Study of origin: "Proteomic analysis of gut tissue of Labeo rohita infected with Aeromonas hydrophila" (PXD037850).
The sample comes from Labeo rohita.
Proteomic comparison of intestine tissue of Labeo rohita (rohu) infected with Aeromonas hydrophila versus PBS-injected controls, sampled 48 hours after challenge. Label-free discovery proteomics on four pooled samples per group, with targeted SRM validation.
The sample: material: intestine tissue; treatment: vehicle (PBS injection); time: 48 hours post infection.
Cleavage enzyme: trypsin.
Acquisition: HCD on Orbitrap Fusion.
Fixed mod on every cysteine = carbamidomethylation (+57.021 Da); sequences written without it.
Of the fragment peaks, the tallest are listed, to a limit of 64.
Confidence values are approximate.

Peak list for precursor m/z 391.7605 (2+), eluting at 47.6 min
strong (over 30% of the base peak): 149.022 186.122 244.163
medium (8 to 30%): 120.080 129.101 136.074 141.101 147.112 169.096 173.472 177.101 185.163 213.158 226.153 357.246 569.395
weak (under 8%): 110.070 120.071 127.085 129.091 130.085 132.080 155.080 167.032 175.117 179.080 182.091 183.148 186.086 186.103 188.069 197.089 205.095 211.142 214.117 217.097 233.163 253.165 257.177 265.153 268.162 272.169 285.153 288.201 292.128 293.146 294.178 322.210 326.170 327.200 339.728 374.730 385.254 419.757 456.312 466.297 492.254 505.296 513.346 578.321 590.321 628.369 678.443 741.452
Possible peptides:
* KTPVLPK, 0.95
Molecular formula: C37H67N9O9 | Theoretical neutral mass: 781.5062 Da | Share of listed intensity explained: 28% | Bonds covered: 4 of 6
Fragment annotation: 129.101 y1-H2O+ | 130.085 y1-NH3+ | 147.112 y1+ | 226.153 y2-H2O+ | 244.163 y2+ | 327.200 b3+ | 357.246 y3+ | 456.312 y4+